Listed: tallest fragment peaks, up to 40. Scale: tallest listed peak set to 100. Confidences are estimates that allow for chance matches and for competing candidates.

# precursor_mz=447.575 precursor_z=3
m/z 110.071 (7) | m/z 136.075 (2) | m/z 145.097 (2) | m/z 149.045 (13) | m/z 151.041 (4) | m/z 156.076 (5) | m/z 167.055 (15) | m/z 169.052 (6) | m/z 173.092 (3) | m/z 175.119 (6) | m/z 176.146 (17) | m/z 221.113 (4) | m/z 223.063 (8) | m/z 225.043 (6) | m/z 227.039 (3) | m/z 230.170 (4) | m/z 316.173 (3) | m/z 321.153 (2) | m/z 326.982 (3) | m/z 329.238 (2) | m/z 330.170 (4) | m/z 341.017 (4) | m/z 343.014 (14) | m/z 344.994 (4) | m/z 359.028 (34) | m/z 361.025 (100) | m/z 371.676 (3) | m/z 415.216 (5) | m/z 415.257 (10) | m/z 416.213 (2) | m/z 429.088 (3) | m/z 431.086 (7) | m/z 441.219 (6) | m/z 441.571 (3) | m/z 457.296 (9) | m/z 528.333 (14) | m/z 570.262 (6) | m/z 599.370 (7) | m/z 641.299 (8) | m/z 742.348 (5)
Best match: [TMT6plex]-VGAAATAEHER - confident, 99%
Chemical formula: C53[13C]4H94N17[15N]O19 | Calculated monoisotopic mass: 1339.7047 Da | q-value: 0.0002 | Precursor neutral mass: 1339.703 Da
Ions assigned:
175.12	y1
441.22	y3
221.11	y3^2
570.26	y4
641.30	y5
321.15	y5^2
742.35	y6
371.68	y6^2
329.24	b1
457.30	b3
528.33	b4
599.37	b5
441.57	precursor-18^3
110.07	Imm-H
230.17	intact tag

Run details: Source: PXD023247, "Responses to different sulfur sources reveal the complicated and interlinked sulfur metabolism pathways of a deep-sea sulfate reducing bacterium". Organism: Oceanidesulfovibrio marinus. The sample: run type: fraction series; strain: CS1; material: cells. Digestion of the proteins employed trypsin. Instrument: Q Exactive Plus; fragmentation: HCD.